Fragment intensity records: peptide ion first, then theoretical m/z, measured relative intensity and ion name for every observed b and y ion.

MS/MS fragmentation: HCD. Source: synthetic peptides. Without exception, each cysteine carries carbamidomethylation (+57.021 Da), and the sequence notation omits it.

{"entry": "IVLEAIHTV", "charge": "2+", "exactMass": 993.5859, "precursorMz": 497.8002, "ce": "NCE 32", "peak_mz": [782.441, 356.193, 213.160, 669.357, 540.314, 110.071, 881.509, 118.086, 219.134, 469.277, 326.244, 526.324, 391.724], "intensity": [1000, 831, 743, 347, 258, 224, 180, 168, 77, 54, 45, 44, 35], "assignment": ["y7", "y3", "b2", "y6", "y5", "immonium H", "y8", "y1", "y2", "y4", "b3", "b5", "y7++"]}

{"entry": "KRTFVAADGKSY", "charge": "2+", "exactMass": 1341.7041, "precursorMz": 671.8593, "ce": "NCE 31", "peak_mz": [537.806, 581.322, 889.489, 946.510, 774.462, 454.230, 632.388, 703.425, 269.113, 1074.605, 445.248, 397.208, 182.081, 569.257, 711.331, 533.319, 285.203, 473.759, 640.294, 1058.515, 387.735, 352.216, 607.812, 810.399, 386.251, 957.468], "intensity": [1000, 902, 612, 426, 239, 223, 195, 189, 165, 124, 110, 79, 79, 63, 63, 46, 46, 37, 36, 16, 13, 13, 13, 12, 11, 7], "assignment": ["b10++", "b11++", "b8", "b9", "b7", "y4", "b5", "b6", "y2", "b10", "b8++", "y3", "y1", "y5", "y7", "b4", "b2", "b9++", "y6", "y10", "b7++", "b6++", "y11++", "y8", "b3", "y9"]}

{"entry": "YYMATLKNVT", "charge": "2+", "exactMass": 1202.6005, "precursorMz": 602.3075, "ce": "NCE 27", "peak_mz": [327.134, 877.481, 120.066, 985.481, 746.441, 542.778, 461.272, 1084.550, 675.404, 1040.544, 458.174, 574.356, 219.134], "intensity": [1000, 802, 779, 384, 380, 294, 273, 236, 195, 153, 150, 109, 88], "assignment": ["b2", "y8", "y1", "b8", "y7", "b9++", "y4", "b9", "y6", "y9", "b3", "y5", "y2"]}

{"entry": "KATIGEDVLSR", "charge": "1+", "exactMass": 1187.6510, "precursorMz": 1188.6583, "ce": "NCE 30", "peak_mz": [474.303, 589.330, 175.119, 927.515, 715.362, 1014.547, 375.235, 989.526, 814.430], "intensity": [1000, 219, 170, 163, 135, 111, 87, 82, 82], "assignment": ["y4", "y5", "y1", "b9", "b7", "b10", "y3", "y9", "b8"]}

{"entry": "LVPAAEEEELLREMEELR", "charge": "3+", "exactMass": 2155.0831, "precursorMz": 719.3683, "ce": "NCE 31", "peak_mz": [972.473, 888.428, 923.946, 788.388, 852.909, 288.203, 213.160, 723.867, 659.345, 175.119, 594.824, 417.246, 806.371, 677.329, 870.430, 538.282], "intensity": [1000, 744, 516, 202, 167, 139, 126, 86, 65, 60, 47, 24, 21, 10, 10, 8], "assignment": ["y16++", "y14++", "y15++", "y12++", "y13++", "y2", "b2", "y11++", "y10++", "y1", "y9++", "y3", "y6", "y5", "b15++", "y8++"]}

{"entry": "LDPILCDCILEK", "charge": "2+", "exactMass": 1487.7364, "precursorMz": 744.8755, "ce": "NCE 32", "peak_mz": [1050.496, 630.820, 937.412, 326.171, 1163.580, 777.381, 389.239, 1260.633, 147.113, 229.118, 439.255, 662.354, 276.155, 552.339, 525.752, 502.324, 688.333, 712.370, 1375.660, 582.294, 987.427, 1100.511], "intensity": [1000, 816, 625, 283, 183, 177, 166, 165, 144, 128, 125, 119, 119, 54, 48, 43, 21, 20, 16, 13, 11, 10], "assignment": ["y8", "y10++", "y7", "b3", "y9", "y6", "y3", "y10", "y1", "b2", "b4", "y5", "y2", "b5", "y8++", "y4", "y11++", "b6", "y11", "y9++", "b8", "b9"]}

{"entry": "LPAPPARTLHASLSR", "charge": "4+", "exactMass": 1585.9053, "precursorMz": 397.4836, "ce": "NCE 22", "peak_mz": [435.918, 491.948, 459.597, 653.373, 604.847, 462.267, 533.304, 688.891, 211.144, 375.235, 403.567, 352.210, 352.216, 267.156, 335.685, 527.811, 402.740, 262.151, 375.889, 556.320, 404.900, 282.181, 175.119, 459.282, 670.363, 231.637, 804.473, 442.751, 917.557], "intensity": [1000, 486, 289, 243, 188, 54, 37, 37, 32, 27, 26, 21, 21, 14, 12, 11, 9, 8, 7, 7, 6, 6, 6, 6, 3, 2, 2, 2, 1], "assignment": ["y12+++", "y14+++", "y13+++", "y12++", "y11++", "y4", "y5", "y13++", "b2", "y3", "y11+++", "b10+++", "b7++", "y5++", "y6++", "b10++", "b8++", "y2", "b11+++", "y10++", "b12+++", "b3", "y1", "b9++", "y6", "y4++", "b8", "y8++", "b9"]}